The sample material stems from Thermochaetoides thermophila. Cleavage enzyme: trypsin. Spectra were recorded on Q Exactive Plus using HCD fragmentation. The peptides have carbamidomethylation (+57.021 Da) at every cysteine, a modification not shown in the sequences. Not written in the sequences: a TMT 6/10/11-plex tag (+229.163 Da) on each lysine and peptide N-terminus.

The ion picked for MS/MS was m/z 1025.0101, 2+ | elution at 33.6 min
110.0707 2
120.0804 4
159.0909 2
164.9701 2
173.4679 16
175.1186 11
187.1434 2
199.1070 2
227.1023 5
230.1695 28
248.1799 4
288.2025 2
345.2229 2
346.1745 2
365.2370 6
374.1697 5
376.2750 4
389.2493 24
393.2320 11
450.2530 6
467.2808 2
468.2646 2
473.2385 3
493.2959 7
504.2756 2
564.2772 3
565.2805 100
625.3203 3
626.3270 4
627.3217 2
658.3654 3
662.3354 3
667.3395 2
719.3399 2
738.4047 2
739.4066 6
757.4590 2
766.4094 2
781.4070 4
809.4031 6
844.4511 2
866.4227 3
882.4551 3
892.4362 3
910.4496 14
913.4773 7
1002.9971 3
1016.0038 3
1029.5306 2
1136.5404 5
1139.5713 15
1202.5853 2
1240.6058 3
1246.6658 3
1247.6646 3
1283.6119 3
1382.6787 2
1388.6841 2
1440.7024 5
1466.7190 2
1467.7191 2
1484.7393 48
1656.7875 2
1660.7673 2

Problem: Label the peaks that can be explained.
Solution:
- y1 +R, 175.1186
- y2 +I, 288.2025
- y3 +T, 389.2493
- y4 +D, 504.2756
- y5 +Y, 667.3395
- y6 +V, 766.4094
- y7 +F, 913.4773
- y9 +PE, 1139.5713
- y12 +PFT, 1484.7393
- y14 +GD, 1656.7875
- b1 +Y, 393.2320
- b2 +G, 450.2530
- b3 +D, 565.2805
- b4 +P, 662.3354
- b5 +F, 809.4031
- b6 +T, 910.4496
- b8 +PE, 1136.5404
- b9 +F, 1283.6119
- b10 +V, 1382.6787
- b12 +YD, 1660.7673
- y12-H2O, 1466.7190
- y12-NH3, 1467.7191
- b6-H2O, 892.4362
- a1, 365.2370
- a5, 781.4070
- a6, 882.4551
- parent-H2O++, 1016.0038
- internal TP, 199.1070
- internal PE, 227.1023
- internal PFT, 346.1745
- internal PEF, 374.1697
- internal PEFV, 473.2385
- internal PFTPEF, 719.3399
- imm F, 120.0804
- cleaved tag, 230.1695

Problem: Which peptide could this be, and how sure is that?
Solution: YGDPFTPEFVYDTIR - very strong, 99%

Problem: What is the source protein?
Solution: ubiquitinyl hydrolase 1 (CTHT_0063590, G0SEF8, Chaetomium thermophilum), residues 637 to 651.

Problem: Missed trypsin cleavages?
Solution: No missed sites.